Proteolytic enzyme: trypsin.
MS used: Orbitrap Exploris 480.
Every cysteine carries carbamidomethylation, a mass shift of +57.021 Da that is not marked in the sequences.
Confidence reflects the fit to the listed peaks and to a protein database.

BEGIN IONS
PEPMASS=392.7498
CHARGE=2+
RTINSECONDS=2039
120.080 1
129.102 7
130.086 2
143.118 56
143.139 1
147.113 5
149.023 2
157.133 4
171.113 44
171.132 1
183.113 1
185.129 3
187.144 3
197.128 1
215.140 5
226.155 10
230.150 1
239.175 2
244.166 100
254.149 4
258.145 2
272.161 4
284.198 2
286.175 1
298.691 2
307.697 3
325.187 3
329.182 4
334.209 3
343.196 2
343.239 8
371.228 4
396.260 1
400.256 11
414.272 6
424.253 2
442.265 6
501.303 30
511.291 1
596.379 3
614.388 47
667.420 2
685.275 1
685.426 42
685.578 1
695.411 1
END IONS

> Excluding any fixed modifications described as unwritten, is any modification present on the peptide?
No, none to report.

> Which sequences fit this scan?
1. ALVTGVPK: 0.99

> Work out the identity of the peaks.
244.166 y2 | 501.303 y5 | 400.256 y4 | 226.155 y2-18 | 129.102 y1-18 | 442.265 b5 | 414.272 a5 | 147.113 y1 | 157.133 a2 | 254.149 internal GVP | 371.228 internal LVTG | 185.129 b2 | 284.198 b3 | 424.253 b5-18 | 258.145 internal VTG | 130.086 y1-17

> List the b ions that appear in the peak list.
b2, b3 and b5.

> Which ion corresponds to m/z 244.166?
Peak m/z 244.166 -> y2: the last 2 residues (PK), charge 1+.

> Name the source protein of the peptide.
Protein kinase domain-containing protein (KIW84_021052, A0A9D4Y788, Pisum sativum), residues 332 to 339.

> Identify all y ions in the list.
y1, y2, y4 and y5.